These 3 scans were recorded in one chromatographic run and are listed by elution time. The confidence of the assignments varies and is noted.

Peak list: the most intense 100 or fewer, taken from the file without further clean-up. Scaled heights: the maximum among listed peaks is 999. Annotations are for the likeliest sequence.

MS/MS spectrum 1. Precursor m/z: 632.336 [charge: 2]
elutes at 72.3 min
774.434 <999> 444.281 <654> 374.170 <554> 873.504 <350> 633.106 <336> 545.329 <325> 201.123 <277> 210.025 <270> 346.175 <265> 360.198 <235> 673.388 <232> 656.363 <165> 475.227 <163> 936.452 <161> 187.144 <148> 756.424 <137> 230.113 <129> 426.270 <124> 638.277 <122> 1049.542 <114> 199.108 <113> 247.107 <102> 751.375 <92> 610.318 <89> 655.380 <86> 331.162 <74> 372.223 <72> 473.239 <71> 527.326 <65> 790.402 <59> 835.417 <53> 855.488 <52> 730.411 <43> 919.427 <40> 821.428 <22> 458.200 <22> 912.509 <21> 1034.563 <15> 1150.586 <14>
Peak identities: y3 at 360.198, y4 at 475.227, y6 at 751.375, y8 at 936.452, y9 at 1049.542, y10 at 1150.586, y4-NH3 at 458.200, y8-NH3 at 919.427, a2 at 187.144
Assignment: ITLGQLYN(+0.98)GQR, 0.98

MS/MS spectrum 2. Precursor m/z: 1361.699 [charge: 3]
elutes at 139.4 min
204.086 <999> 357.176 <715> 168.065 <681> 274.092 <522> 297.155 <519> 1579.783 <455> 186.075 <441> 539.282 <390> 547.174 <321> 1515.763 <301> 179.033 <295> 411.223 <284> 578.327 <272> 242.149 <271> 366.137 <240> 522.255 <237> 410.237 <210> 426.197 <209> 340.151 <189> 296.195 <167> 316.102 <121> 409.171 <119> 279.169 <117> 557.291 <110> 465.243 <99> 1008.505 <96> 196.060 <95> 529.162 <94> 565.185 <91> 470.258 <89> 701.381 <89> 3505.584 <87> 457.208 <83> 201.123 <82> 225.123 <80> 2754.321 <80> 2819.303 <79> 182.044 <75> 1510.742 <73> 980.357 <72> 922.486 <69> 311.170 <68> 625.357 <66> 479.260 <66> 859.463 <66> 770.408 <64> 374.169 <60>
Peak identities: y7 at 922.486, b2 at 242.149, b3 at 357.176, b4 at 470.258, b5 at 557.291, y13-CH4SO at 1515.763, b2-NH3 at 225.123, b3-NH3 at 340.151, b5-H2O at 539.282, int PAQ at 297.155, int PEF at 374.169, int IPAQ at 410.237, int PEFTIL at 701.381
Assignment: LQDISIPAQISVPEFTILSSYTVPAM(+15.99)NIDFEEIKEK selected as M+1, 0.50; or LQDISIPAQ(+0.98)ISVPEFTILSSYTVPAM(+15.99)NIDFEEIKEK, 0.10
Deamidation and a 13C precursor both add about 1 Da.

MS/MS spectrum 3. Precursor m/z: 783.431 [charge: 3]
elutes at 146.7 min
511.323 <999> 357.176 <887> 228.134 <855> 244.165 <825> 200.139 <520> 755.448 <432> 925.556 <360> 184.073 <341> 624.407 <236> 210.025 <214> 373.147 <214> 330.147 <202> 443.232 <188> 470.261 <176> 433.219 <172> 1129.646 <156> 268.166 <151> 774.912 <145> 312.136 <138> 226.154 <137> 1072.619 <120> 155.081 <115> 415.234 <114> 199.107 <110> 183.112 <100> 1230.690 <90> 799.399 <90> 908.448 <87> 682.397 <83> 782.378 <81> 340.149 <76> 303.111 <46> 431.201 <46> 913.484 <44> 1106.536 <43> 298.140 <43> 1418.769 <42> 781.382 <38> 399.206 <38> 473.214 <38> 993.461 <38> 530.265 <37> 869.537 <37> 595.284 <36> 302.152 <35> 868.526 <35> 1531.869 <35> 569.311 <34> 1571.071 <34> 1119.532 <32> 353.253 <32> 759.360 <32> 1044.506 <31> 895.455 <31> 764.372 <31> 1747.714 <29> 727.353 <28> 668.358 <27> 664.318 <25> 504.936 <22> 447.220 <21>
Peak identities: y2 at 244.165, y5 at 511.323, y6 at 624.407, y7 at 755.448, y8 at 868.526, y9 at 925.556, y10 at 1072.619, y11 at 1129.646, y12 at 1230.690, y14 at 1418.769, y15 at 1531.869, b2 at 228.134, b3 at 357.176, b4 at 470.261, b6 at 668.358, y2-H2O at 226.154, b3-NH3 at 340.149, a2 at 200.139, int PG at 155.081, int PT at 199.107, int LPG at 268.166, int GIM at 302.152, int MLPG at 399.206, int GIML at 415.234, y8+i at 869.537
Assignment: NLEIPTM(+15.99)ISTTGFGIMLPGLPK selected as M+2, 0.90

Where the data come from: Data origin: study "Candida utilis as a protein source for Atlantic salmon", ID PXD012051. Origin (species): Salmo salar. Recorded for this sample: material: blood plasma. The peptides result from digestion with trypsin. Instrument | Q Exactive.